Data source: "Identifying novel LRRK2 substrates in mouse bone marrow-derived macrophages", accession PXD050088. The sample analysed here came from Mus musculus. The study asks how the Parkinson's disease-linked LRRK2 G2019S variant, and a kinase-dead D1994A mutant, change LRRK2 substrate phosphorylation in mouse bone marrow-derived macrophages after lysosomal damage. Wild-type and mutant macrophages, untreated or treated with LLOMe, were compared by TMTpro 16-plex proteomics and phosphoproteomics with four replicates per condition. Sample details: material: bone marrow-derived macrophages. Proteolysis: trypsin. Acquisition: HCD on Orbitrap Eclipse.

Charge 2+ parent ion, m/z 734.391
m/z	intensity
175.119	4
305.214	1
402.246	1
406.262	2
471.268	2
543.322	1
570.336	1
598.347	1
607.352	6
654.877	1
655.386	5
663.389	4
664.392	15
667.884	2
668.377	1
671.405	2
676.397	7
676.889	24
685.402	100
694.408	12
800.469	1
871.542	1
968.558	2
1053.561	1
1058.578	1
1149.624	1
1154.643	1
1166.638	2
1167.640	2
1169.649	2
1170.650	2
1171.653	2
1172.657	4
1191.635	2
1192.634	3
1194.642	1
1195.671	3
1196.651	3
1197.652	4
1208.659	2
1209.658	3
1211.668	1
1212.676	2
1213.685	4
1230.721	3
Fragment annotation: 175.119 is y1, 305.214 is tag ion, 402.246 is y3, 406.262 is b1, 471.268 is y4-H3PO4, 543.322 is b2, 570.336 is y5-H3PO4, 598.347 is b8-H3PO4++, 685.402 is p-H3PO4++, 800.469 is b4, 968.558 is b6-H3PO4
Candidates:
- (tmtpro)-THTRVS(ph)VQR (99%)
Mods: a TMTpro tag on the N-terminus and phosphorylation on S6; Molecular formula: C52[13C]7H104N19[15N]2O20P; Monoisotopic mass: 1466.7680 Da; Cleavages seen: 5 of 8; From protein: Small ribosomal subunit protein uS5 (Rps2, P25444); Position in protein: 276-284; Measured neutral mass: 1466.767 Da; Residues the ladder does not order: T3-R4, V5-S6, V7-Q8